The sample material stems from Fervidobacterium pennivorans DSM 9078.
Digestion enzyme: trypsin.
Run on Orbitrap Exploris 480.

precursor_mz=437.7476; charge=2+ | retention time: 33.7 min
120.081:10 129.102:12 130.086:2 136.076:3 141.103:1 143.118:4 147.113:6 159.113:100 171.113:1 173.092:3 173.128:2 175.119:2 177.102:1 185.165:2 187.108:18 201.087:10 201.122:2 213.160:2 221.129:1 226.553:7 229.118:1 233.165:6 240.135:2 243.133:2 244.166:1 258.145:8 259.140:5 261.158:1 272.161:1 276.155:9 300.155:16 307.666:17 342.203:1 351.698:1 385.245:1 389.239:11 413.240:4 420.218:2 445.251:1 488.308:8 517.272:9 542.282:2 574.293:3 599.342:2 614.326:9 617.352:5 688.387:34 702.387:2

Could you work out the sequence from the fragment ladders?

In neutral form, the 2+ precursor at m/z 437.7476 has a mass of 873.481 Da.

Here is the y series, read from the C-terminus and starting from water plus a proton (19.018):
y1 147.113: +128.095 = K
y2 276.155: +129.042 = E
y3 389.239: +113.084 = L/I
y4 488.308: +99.069 = V
y5 617.352: +129.044 = E
y6 688.387: +71.035 = A
Gap between the last y ion and the whole peptide (MH+): 186.10 = possibly S + V (order not shown)

b ions: N-terminus first, starting mass one proton (1.007):
b2 187.108: +186.101 = possibly S + V (order not shown)
b3 258.145: +71.037 = A
b(n) 599.342: +341.197 = an open gap
From the end of the b ladder to the whole peptide (MH+, less water): 257.14 = possibly A + W, or E + K, or R + T (order not shown)

These singly charged ions give only part of the sequence: [gap 186.101]AEVLEK. L = Leu or Ile.

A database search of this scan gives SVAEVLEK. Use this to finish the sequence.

- SV: calculated 186.100, observed 186.101
Total: 873.481 Da calculated, 873.481 Da from the precursor.

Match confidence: very high
Fragment ions:
129.10 → y1-H2O
130.09 → y1-NH3
143.12 → internal VA-CO
147.11 → y1
159.11 → a2
171.11 → internal VA
173.09 → internal AE-CO
185.17 → internal VL-CO
187.11 → b2
201.09 → internal AE
201.12 → internal EV-CO
213.16 → internal VL
229.12 → internal EV
240.14 → b3-H2O
243.13 → internal LE
258.15 → b3
276.16 → y2
300.16 → internal VAE
342.20 → internal EVL
389.24 → y3
413.24 → internal AEVL
488.31 → y4
599.34 → b6
617.35 → y5
688.39 → y6